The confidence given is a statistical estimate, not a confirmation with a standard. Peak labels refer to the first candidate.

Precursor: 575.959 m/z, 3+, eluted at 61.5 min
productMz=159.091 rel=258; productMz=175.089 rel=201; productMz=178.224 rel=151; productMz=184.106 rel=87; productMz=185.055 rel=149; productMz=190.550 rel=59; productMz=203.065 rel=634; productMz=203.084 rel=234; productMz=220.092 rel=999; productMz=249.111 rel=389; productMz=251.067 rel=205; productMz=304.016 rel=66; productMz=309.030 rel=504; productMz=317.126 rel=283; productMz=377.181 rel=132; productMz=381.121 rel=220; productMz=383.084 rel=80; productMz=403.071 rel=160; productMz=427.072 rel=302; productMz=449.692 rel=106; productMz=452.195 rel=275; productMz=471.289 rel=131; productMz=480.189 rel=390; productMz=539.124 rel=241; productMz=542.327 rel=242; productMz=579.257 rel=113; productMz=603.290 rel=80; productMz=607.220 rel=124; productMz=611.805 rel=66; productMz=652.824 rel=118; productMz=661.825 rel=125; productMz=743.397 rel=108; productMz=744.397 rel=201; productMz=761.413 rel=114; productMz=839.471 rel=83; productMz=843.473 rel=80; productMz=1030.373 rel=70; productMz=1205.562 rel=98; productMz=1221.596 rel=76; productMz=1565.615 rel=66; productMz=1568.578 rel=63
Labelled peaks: 220.09 y2 +SN, 761.41 y7, 203.08 b2 +VC, 317.13 b3 +N, 480.19 b4 +Y, 579.26 b5 +V, 1221.60 b10, 661.83 b11 2+ +T, 203.07 y2-NH3, 743.40 y7-H2O, 652.82 b11-H2O 2+, 175.09 a2, 452.20 a4, 377.18 NYV internal, 381.12 CNY internal, 471.29 IKQT internal, 159.09 imm(W)
Candidate: VCNYVSWIKQTIASN
Estimated confidence: confident
Modified residues: none; Calculated mass: 1724.8556 Da; Matched intensity: 55%; Bond coverage: 8 of 14; Protein match: Serine protease 1 (PRSS1, P00760); Position in protein: 232-246; Taxon: Bos taurus; Stretches of unproven order: V1-C2, S6-I8, K9-Q10, I12-A13, S14-N15

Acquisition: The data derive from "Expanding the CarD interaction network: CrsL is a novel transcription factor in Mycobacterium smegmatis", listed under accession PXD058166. The sample was taken from Mycolicibacterium smegmatis. Conditions of this sample: material: cells; genotype: wild type (untagged); time: exponential phase (6 h); medium: Middlebrook 7H9 with 0.2% glycerol and 0.05% Tween 80; extract: anti-FLAG immunoprecipitation eluate. Proteins were proteolysed with trypsin. Acquisition: HCD on Orbitrap Fusion Lumos.